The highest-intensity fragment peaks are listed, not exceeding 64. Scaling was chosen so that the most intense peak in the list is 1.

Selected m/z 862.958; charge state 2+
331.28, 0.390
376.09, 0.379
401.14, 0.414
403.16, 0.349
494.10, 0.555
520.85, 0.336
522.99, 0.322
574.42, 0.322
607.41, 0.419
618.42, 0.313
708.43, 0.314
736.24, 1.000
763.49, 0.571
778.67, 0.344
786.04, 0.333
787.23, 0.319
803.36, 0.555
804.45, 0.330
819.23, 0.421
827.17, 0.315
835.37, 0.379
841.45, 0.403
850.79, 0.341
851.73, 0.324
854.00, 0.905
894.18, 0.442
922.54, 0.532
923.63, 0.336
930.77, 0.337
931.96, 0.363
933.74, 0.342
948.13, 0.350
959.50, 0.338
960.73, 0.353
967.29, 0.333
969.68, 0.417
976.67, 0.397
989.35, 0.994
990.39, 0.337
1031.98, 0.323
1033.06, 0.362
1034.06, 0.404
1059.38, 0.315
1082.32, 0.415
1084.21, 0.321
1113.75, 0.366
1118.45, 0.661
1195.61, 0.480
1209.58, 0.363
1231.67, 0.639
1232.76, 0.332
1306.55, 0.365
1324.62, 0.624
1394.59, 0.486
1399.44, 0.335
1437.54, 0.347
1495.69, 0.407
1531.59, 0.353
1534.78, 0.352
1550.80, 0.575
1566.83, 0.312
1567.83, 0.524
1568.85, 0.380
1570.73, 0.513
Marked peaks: [(331.28, "b1"), (401.14, "y3"), (494.10, "b2"), (607.41, "b3"), (736.24, "b4"), (803.36, "y6"), (804.45, "y6 isotope"), (854.00, "parent-H2O 2+"), (922.54, "b6"), (923.63, "b6 isotope"), (989.35, "y8"), (990.39, "y8 isotope"), (1082.32, "b7"), (1118.45, "y9"), (1195.61, "b8"), (1231.67, "y10"), (1232.76, "y10 isotope"), (1324.62, "b9"), (1394.59, "y11"), (1437.54, "b10"), (1550.80, "b11")]
Best candidate: [TMT6plex]-TYLEGEC[Carbamidomethyl]LELLR (99%)
Modifications: a TMT 6/10/11-plex tag on the N-terminus and carbamidomethylation on C7; Elemental formula: C73[13C]4H126N17[15N]O24S; Intensity explained: 42%; Cleavages seen: 10 of 11; Protein: HLA class I histocompatibility antigen, alpha chain F (HLA-F, P30511); Residues: 179-190

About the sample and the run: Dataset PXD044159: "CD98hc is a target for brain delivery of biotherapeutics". The sample originates from Homo sapiens. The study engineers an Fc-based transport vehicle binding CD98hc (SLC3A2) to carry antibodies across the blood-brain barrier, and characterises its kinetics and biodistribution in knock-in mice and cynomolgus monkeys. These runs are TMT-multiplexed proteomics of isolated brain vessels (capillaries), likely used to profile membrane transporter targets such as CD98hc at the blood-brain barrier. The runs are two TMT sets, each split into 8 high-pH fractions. The peptides result from digestion with trypsin. The peptide ions were fragmented by CID; the mass spectrometer was Orbitrap Fusion. Fragments were measured at unit resolution, so match them within 0.5 m/z.